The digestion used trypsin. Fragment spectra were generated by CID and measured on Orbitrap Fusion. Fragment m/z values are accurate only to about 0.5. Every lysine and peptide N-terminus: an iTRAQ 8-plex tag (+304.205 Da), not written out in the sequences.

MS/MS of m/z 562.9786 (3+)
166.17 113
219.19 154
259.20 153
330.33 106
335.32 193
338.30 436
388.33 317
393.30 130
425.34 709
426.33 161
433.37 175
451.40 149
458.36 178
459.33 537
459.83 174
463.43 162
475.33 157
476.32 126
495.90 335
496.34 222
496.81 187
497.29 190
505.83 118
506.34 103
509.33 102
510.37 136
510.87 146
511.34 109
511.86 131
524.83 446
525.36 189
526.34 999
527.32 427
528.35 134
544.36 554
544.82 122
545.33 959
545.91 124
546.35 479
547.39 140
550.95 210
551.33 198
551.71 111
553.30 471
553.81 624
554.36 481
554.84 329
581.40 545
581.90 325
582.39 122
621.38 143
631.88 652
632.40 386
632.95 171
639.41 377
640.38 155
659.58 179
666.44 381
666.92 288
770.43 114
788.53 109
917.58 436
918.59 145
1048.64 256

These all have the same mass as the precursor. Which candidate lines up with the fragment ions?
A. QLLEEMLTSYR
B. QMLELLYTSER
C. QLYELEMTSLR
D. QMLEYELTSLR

A (QLLEEMLTSYR). How many b and y ions does each candidate match? 11 for A, 2 for B, 4 for C and 3 for D.

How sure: 99%
Peak assignments: y4 526.34, y3 425.34, b8++ 631.88, b7++ 581.40, b5++ 459.33, b6++ 524.83, y2 338.30, b5 917.58, y4 13C 527.32, b9-H2O++ 666.44, y5 639.41, b6 1048.64, b3 659.58, b1 433.37, y3 13C 426.33, y5 13C 640.38, b5 13C 918.59, y5-H2O 621.38, y8-H2O++ 505.83, y6 770.43, b4 788.53, y4-NH3 509.33